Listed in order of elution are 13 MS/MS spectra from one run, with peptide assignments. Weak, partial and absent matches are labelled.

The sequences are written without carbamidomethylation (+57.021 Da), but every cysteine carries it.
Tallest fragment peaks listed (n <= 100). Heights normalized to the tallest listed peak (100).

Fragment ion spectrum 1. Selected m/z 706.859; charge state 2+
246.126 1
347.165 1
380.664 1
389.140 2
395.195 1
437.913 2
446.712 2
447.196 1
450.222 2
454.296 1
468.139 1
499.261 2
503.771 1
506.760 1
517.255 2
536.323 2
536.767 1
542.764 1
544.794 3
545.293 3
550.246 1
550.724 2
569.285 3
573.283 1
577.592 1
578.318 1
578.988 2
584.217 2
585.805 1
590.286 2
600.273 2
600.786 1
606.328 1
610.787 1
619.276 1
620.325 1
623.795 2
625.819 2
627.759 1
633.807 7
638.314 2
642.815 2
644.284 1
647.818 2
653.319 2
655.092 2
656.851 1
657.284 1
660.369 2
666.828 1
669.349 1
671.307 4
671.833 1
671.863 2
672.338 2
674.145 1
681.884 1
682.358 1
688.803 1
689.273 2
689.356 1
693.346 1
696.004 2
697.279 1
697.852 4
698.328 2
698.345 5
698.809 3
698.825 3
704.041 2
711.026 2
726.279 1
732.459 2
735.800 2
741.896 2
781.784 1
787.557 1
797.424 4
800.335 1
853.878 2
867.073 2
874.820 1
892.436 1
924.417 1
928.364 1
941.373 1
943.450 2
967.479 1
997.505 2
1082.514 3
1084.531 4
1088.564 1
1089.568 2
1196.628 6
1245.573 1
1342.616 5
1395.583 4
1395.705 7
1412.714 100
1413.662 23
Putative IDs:
  TNISAEHREVEK, 90%
Modifications: none
Explained intensity: 44%
Residues the ladder does not order: T1-I3, A5-E6, R8-V10
Explained peaks: 660.37 y5; 797.42 y6; 997.51 y8; 499.26 y8++; 1084.53 y9; 542.76 y9++; 569.29 b10++; 633.81 b11++; 647.82 y11-NH3++; 892.44 b8-NH3; 446.71 b8-NH3++; 697.85 parent-H2O++; 698.35 parent-NH3++; 1412.71 parent

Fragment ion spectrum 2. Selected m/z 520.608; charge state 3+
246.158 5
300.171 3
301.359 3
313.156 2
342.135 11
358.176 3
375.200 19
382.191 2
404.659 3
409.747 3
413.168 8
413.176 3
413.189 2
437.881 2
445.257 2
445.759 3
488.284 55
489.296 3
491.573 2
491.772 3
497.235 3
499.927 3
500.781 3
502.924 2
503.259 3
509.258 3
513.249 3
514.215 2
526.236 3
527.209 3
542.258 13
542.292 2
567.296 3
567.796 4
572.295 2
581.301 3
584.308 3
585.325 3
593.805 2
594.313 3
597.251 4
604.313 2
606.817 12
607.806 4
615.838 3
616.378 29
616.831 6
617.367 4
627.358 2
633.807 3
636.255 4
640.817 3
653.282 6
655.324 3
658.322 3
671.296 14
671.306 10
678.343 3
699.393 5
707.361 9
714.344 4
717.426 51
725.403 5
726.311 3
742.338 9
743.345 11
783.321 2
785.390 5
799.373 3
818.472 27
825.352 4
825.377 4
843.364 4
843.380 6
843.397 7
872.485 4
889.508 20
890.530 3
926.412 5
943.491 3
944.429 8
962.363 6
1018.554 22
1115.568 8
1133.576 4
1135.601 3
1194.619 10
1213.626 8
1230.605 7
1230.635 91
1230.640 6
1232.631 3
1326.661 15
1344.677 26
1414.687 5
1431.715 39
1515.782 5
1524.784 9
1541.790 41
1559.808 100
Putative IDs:
  KSNPDEATTKIEAR, 99%
Modifications: none
Explained intensity: 70%
Residues the ladder does not order: A13-R14
Explained peaks: 246.16 y2; 375.20 y3; 488.28 y4; 616.38 y5; 717.43 y6; 818.47 y7; 409.75 y7++; 889.51 y8; 445.26 y8++; 1018.55 y9; 1133.58 y10; 567.30 y10++; 1230.64 y11; 1344.68 y12; 1431.72 y13; 542.26 b5; 671.30 b6; 742.34 b7; 843.38 b8; 944.43 b9; 358.18 y3-NH3; 872.49 y8-NH3; 500.78 y9-H2O++; 1115.57 y10-H2O; 1213.63 y11-NH3; 606.82 y11-H2O++; 1326.66 y12-H2O; 1414.69 y13-NH3; 707.36 y13-H2O++; 313.16 b3-NH3; 653.28 b6-H2O; 825.38 b8-H2O; 413.19 b8-H2O++; 926.41 b9-H2O; 584.31 b11-H2O++; 714.34 a7; 1559.81 parent; 413.17 int. PDEA; 514.22 int. PDEAT; 567.80 y10++ isotope

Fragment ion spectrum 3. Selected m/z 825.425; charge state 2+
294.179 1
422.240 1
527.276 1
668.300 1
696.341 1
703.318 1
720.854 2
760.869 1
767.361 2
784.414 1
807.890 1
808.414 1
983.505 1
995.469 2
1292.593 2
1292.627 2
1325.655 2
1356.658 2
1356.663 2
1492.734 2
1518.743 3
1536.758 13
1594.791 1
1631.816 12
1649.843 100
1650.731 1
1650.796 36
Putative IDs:
  IPNTTKEVSEEQFK, 90%
Modifications: none
Explained intensity: 65%
Residues the ladder does not order: P2-N3, S9-E11, F13-K14
Explained peaks: 294.18 y2; 422.24 y3; 767.36 y6; 995.47 y8; 1325.66 y11; 1536.76 y13; 527.28 b5; 784.41 b7; 1356.66 b12; 1518.74 y13-H2O; 1649.84 parent

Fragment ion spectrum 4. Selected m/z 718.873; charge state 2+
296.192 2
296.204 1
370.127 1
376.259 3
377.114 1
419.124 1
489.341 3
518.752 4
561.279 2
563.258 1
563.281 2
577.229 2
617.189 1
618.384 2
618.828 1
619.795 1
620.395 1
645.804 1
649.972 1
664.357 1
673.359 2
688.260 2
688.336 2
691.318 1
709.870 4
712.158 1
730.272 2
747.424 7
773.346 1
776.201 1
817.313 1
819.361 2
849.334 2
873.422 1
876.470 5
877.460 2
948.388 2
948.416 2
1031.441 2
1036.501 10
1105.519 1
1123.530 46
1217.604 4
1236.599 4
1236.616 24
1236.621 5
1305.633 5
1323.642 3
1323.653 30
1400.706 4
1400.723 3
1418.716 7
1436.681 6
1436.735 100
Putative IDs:
  LSLSCEEELTKK, 99%
Modifications: only the fixed ones
Explained intensity: 69%
Residues the ladder does not order: T10-K12
Explained peaks: 376.26 y3; 489.34 y4; 618.38 y5; 747.42 y6; 876.47 y7; 1036.50 y8; 518.75 y8++; 1123.53 y9; 1236.62 y10; 1323.64 y11; 561.28 b5; 819.36 b7; 948.39 b8; 1105.52 y9-H2O; 1305.63 y11-H2O; 296.19 b3-H2O; 709.87 parent-H2O++; 1436.74 parent; 377.11 int. SCE; 419.12 int. CEE

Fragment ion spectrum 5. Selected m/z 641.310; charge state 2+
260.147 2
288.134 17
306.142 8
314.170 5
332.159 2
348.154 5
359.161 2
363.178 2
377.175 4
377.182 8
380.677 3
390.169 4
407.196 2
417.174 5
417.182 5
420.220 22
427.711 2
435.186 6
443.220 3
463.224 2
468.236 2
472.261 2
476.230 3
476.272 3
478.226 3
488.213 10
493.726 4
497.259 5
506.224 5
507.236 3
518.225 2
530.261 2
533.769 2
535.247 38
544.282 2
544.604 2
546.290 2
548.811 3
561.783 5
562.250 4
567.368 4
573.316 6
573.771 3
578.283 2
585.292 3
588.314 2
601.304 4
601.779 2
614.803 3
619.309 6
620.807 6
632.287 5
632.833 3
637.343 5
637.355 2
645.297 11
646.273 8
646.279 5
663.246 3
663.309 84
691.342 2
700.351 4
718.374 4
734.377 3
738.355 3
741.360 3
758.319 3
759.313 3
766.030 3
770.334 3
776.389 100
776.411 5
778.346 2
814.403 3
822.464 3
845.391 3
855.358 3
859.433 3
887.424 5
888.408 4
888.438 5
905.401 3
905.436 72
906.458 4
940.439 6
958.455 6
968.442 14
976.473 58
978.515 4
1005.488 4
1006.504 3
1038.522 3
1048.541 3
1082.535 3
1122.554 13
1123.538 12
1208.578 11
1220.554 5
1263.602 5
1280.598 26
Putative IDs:
  ASFAELQDSTGR, 99%
Modifications: none
Explained intensity: 62%
Residues the ladder does not order: A1-S2, S9-R12
Explained peaks: 420.22 y4; 535.25 y5; 663.31 y6; 332.16 y6++; 776.39 y7; 905.44 y8; 976.47 y9; 1123.54 y10; 306.14 b3; 377.18 b4; 506.22 b5; 619.31 b6; 518.23 y5-NH3; 645.30 y6-H2O; 646.28 y6-NH3; 887.42 y8-H2O; 888.41 y8-NH3; 958.46 y9-H2O; 288.13 b3-H2O; 488.21 b5-H2O; 601.30 b6-H2O; 478.23 a5; 314.17 int. AEL; 348.15 int. FAE; 435.19 int. SFAE

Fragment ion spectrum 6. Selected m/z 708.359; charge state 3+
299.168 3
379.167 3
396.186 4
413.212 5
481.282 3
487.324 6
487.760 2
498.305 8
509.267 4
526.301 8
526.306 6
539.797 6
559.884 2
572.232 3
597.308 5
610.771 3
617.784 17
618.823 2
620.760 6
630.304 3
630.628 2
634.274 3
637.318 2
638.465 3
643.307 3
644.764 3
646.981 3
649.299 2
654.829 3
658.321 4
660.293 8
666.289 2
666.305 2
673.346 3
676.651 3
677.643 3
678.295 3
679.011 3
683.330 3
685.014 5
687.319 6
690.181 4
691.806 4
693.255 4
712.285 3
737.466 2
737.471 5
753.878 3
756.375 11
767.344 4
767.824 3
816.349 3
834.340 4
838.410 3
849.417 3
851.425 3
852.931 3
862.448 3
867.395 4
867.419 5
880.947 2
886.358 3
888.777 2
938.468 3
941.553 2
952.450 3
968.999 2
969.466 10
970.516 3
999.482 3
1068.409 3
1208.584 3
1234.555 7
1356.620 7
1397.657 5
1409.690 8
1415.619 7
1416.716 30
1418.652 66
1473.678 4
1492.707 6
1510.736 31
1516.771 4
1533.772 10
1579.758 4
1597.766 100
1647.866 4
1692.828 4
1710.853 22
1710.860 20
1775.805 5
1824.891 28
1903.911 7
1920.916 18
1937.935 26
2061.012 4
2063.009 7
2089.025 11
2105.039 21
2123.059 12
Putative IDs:
  ALNNLSTTDDHGM(+15.99)HIVGLAK, 99%
Modifications: oxidation on M13
Explained intensity: 40%
Residues the ladder does not order: A1-L2, H11-M13, H14-I15, V16-K20
Explained peaks: 487.32 y5; 737.47 y7; 539.80 y10++; 597.31 y11++; 654.83 y12++; 1409.69 y13; 1510.74 y14; 1597.77 y15; 1710.85 y16; 1824.89 y17; 646.98 y18+++; 299.17 b3; 413.21 b4; 526.30 b5; 1492.71 y14-H2O; 1533.77 y15-CH4SO; 1579.76 y15-H2O; 1692.83 y16-H2O; 1920.92 y18-H2O; 396.19 b4-NH3; 509.27 b5-NH3; 1775.81 b17-NH3; 498.31 a5; 2123.06 parent

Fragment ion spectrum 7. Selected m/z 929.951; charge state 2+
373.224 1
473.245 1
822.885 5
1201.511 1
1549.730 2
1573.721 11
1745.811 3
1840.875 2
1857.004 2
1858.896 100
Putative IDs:
  ITAPFKEGDYTYYYK, 90%
Modifications: none
Explained intensity: 96%
Residues the ladder does not order: P4-K6, E7-Y12, Y14-K15
Explained peaks: 473.25 y3; 1201.51 y9; 1573.72 y12; 822.89 y13++; 1745.81 y14; 1549.73 b13; 1858.90 parent

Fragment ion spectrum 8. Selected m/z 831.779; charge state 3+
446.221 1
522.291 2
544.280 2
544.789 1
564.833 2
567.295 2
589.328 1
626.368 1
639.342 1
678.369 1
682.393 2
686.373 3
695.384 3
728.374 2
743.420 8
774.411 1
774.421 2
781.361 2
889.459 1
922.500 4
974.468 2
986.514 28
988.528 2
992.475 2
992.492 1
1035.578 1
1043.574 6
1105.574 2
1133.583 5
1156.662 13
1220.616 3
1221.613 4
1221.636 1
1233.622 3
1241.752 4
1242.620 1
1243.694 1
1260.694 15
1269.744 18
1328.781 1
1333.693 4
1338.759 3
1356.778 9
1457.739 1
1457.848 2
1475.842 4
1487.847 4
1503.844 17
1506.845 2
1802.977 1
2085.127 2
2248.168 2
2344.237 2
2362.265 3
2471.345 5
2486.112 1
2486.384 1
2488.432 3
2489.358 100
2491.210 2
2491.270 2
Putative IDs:
  RLNTNEYTLQPQLGYISLNQK, 90%
Modifications: none
Explained intensity: 12%
Residues the ladder does not order: R1-E6, P11-Q12, G14-I16, S17-K21
Explained peaks: 589.33 y5; 922.50 y8; 1035.58 y9; 1260.69 y11; 728.37 b6; 446.22 b7++; 992.48 b8; 1105.57 b9; 1233.62 b10; 686.37 y12-NH3++; 974.47 b8-H2O; 544.28 b9-H2O++
Probably co-isolated: KLAASEKSEVIISFPNSEGILEK [z=3] - 889.46 y8; 986.51 y9; 1043.57 b10; 1133.58 y10; 1156.66 b11; 1220.62 y11; 1269.74 b12; 1333.69 y12; 1356.78 b13; 1503.84 b14; 2248.17 y21

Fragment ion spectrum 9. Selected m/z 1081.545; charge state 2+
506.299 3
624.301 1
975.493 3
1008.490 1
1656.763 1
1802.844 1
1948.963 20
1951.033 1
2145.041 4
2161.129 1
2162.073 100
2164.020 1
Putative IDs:
  NVPVEYYIEKEYEPYVK, 60%
Explained peaks: 506.30 y4; 1948.96 y15; 1656.76 b13; 1008.49 b16++; 2162.07 parent

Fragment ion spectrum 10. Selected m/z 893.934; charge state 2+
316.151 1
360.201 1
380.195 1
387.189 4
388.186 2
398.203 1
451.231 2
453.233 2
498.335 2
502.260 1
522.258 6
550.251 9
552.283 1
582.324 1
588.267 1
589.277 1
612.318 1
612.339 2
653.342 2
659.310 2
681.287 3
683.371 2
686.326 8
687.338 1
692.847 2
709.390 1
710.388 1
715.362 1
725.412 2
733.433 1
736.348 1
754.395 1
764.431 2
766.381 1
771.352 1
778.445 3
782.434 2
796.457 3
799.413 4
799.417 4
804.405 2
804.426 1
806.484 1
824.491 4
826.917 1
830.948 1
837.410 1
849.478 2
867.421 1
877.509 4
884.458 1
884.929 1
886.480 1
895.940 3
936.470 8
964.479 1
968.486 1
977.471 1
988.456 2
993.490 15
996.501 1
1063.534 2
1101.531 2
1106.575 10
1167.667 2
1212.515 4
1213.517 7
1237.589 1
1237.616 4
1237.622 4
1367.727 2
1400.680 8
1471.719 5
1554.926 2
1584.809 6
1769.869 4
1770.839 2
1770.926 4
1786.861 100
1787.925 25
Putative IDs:
  SDIAYMLGHLYYANR, 99%
Modifications: none
Explained intensity: 58%
Residues the ladder does not order: S1-D2, A13-R15
Explained peaks: 360.20 y3; 686.33 y5; 799.41 y6; 936.47 y7; 993.49 y8; 1106.58 y9; 1237.62 y10; 1400.68 y11; 1471.72 y12; 1584.81 y13; 316.15 b3; 387.19 b4; 550.25 b5; 681.29 b6; 988.46 b9; 1101.53 b10; 522.26 a5; 884.93 parent-H2O++; 1786.86 parent

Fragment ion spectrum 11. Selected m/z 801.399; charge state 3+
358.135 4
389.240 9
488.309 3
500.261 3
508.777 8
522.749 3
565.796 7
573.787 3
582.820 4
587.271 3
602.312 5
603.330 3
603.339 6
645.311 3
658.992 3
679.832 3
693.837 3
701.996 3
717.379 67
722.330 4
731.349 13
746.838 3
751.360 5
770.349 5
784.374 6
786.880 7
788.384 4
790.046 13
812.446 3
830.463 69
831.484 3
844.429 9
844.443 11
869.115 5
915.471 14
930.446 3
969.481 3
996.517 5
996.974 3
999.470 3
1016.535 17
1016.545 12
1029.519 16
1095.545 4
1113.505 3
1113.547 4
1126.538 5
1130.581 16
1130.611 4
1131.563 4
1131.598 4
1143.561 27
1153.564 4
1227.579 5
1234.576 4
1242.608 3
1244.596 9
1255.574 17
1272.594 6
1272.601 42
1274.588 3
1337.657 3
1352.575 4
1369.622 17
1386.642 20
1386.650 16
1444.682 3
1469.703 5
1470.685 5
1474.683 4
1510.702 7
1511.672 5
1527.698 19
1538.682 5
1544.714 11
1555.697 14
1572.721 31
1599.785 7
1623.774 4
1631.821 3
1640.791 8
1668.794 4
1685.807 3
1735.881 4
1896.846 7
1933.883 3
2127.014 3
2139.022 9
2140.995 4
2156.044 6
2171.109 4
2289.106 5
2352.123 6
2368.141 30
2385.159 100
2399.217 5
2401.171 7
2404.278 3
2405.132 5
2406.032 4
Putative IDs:
  VFFAHEIANNENWINDVLEK, 99%
Modifications: none
Explained intensity: 53%
Residues the ladder does not order: V1-F2, F3-A4, E19-K20
Explained peaks: 389.24 y3; 488.31 y4; 603.34 y5; 717.38 y6; 830.46 y7; 1016.55 y8; 508.78 y8++; 1130.58 y9; 565.80 y9++; 969.48 y16++; 2156.04 y18; 602.31 b5; 731.35 b6; 844.43 b7; 915.47 b8; 1029.52 b9; 1143.56 b10; 1272.60 b11; 1386.64 b12; 693.84 b12++; 1572.72 b13; 786.88 b13++; 1685.81 b14; 2127.01 b18; 812.45 y7-H2O; 500.26 y8-NH3++; 1113.55 y9-NH3; 1242.61 y10-NH3; 1469.70 y12-H2O; 1470.69 y12-NH3; 2139.02 y18-NH3; 1126.54 b10-NH3; 1255.57 b11-NH3; 1369.62 b12-NH3; 1555.70 b13-NH3; 1668.79 b14-NH3; 1896.85 b16-H2O; 358.14 int. NNE

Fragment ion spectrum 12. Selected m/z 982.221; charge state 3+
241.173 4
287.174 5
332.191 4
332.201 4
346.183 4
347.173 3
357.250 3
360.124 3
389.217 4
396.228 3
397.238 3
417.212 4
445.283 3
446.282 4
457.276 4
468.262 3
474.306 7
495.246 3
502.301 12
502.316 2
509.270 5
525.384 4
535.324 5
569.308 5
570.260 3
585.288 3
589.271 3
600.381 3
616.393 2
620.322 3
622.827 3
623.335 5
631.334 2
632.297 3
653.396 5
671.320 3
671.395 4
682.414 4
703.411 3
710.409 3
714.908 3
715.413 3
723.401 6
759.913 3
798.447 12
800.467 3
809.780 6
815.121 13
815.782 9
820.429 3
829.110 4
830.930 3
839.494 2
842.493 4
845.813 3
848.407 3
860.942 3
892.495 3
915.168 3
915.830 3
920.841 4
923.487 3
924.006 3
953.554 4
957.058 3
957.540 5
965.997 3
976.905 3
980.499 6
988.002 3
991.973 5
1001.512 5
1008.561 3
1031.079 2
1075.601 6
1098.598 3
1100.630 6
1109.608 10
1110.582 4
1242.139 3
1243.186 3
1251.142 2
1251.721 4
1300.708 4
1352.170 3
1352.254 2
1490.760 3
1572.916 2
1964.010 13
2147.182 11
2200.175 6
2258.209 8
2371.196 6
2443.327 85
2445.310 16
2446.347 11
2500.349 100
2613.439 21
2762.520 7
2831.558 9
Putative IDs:
  IAFLGPQASFTQLAASQLFPKEELIPK, 99%
Modifications: none
Explained intensity: 52%
Residues the ladder does not order: P6-Q7, S9-F10, T11-Q12, L13-A15, Q17-L18, P20-L24, I25-K27
Explained peaks: 357.25 y3; 953.55 y8; 1100.63 y9; 671.40 y11++; 714.91 y12++; 842.49 y15++; 957.06 y17++; 2147.18 y19; 1109.61 y20++; 2443.33 y22; 2500.35 y23; 2613.44 y24; 920.84 y25+++; 2831.56 y26; 332.20 b3; 445.28 b4; 502.30 b5; 798.45 b8; 710.41 y6-H2O; 839.49 y7-NH3; 1242.14 y23-NH3++; 2200.18 b21-NH3; 474.31 a5; 389.22 int. QLF; 396.23 int. LGPQ; 715.41 y12++ isotope

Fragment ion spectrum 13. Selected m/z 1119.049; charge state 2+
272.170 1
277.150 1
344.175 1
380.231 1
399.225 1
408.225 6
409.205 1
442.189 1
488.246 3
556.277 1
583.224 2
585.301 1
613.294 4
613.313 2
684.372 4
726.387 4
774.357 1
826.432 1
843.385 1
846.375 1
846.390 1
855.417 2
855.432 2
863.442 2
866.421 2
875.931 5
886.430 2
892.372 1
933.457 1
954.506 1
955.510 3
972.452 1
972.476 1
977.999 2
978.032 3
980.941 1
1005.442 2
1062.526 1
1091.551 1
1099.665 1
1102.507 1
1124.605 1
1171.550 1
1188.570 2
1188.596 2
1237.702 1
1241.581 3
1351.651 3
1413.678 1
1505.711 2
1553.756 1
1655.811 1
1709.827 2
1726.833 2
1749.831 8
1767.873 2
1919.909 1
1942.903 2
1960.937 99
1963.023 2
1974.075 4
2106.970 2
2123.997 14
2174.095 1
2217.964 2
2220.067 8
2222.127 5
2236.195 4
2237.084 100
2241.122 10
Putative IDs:
  IYPNPVSDYAYVEIGFDFK, 99%
Modifications: none
Explained intensity: 74%
Residues the ladder does not order: P3-N4, S7-D8, A10-Y11, D17-K19
Explained peaks: 409.21 y3; 556.28 y4; 613.29 y5; 726.39 y6; 855.43 y7; 954.51 y8; 1188.60 y10; 1351.65 y11; 1749.83 y15; 1960.94 y17; 2124.00 y18; 277.15 b2; 488.25 b4; 585.30 b5; 684.37 b6; 886.43 b8; 1171.55 y10-NH3; 866.42 y15-H2O++; 1942.90 y17-H2O; 972.45 y17-NH3++; 2106.97 y18-NH3; 1102.51 b10-H2O; 2237.08 parent; 399.23 int. VEIG; 408.23 int. PNPV

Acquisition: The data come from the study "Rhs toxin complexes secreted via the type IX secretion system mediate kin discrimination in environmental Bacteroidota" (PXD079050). Species of origin: Chryseobacterium nematophagum. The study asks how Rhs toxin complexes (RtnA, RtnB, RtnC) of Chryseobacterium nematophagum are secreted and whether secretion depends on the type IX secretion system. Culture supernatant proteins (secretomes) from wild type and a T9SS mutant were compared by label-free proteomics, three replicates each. The protease here was trypsin. MS/MS acquired on timsTOF HT.